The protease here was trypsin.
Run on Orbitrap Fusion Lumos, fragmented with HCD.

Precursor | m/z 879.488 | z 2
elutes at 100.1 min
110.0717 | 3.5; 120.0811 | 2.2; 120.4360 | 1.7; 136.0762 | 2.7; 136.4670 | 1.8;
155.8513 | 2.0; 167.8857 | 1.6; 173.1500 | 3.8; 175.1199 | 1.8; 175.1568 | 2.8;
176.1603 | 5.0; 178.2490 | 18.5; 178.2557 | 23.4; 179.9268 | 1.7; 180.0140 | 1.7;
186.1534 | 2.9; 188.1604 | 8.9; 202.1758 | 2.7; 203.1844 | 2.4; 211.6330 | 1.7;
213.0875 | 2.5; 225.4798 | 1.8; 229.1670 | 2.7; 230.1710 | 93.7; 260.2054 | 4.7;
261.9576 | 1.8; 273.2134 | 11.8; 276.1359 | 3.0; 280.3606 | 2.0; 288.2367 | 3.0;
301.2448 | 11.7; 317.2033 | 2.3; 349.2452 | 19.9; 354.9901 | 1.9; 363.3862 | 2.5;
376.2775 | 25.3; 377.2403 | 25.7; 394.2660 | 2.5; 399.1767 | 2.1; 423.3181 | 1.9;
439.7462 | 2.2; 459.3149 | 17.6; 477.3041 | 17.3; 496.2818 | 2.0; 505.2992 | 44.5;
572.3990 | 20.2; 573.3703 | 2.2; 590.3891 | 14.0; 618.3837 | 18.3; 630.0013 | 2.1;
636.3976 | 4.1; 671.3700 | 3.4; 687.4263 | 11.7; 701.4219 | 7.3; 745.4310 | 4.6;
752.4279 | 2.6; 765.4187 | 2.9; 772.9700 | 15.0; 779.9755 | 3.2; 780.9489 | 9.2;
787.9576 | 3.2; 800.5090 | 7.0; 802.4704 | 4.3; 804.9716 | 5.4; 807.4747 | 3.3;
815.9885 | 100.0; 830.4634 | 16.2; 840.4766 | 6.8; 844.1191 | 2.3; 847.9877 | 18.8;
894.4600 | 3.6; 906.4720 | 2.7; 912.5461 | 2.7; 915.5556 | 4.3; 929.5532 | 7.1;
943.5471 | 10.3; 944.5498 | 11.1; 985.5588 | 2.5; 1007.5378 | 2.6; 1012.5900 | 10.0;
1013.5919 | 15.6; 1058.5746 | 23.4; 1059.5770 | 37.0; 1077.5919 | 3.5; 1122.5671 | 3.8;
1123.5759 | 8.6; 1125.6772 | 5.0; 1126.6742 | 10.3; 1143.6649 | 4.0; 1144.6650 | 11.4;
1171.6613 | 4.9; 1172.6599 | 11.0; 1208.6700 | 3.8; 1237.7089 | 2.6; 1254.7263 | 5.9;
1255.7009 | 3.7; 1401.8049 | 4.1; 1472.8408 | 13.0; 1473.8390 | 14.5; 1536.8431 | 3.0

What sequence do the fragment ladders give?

The 2+ precursor ion, m/z 879.488, has neutral mass 1756.961 Da.

b ions read from the N-terminal end; the starting point is a proton (1.007):
b1 377.2403: +376.2330 = F with the terminal +229.16
b2 505.2992: +128.0589 = Q
b3 618.3837: +113.0845 = L/I
b4 765.4187: +147.0350 = M(+15.99)
b5 894.4600: +129.0413 = E
b6 1007.5378: +113.0778 = L/I
b7 1122.5671: +115.0293 = D
End of the b ladder to MH+ - H2O: 617.39 = a gap, left open

Sequence with mass gaps: (+229.16)-FQLM(+15.99)ELD{617.39}. L = Leu or Ile.

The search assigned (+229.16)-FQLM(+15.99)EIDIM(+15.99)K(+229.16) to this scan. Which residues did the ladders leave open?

The gap of 617.39 is IM(+15.99)K(+229.16), calculated 617.377.
The peptide's calculated mass is 1756.951 Da.

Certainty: 99%
Assigned peaks:
376.2775  y1 +K(+229.16)
636.3976  y3 +IM(+15.99)
377.2403  b1 +(+229.16)-F
505.2992  b2 +Q
618.3837  b3 +L
765.4187  b4 +M(+15.99)
894.4600  b5 +E
1007.5378  b6 +I
1122.5671  b7 +D
459.3149  y2-CH4SO
572.3990  y3-CH4SO
687.4263  y4-CH4SO
800.5090  y5-CH4SO
929.5532  y6-CH4SO
701.4219  b4-CH4SO
830.4634  b5-CH4SO
943.5471  b6-CH4SO
1058.5746  b7-CH4SO
1171.6613  b8-CH4SO
349.2452  a1
477.3041  a2
590.3891  a3
120.0811  immonium F
230.1710  intact tag
944.5498  b6-CH4SO iso1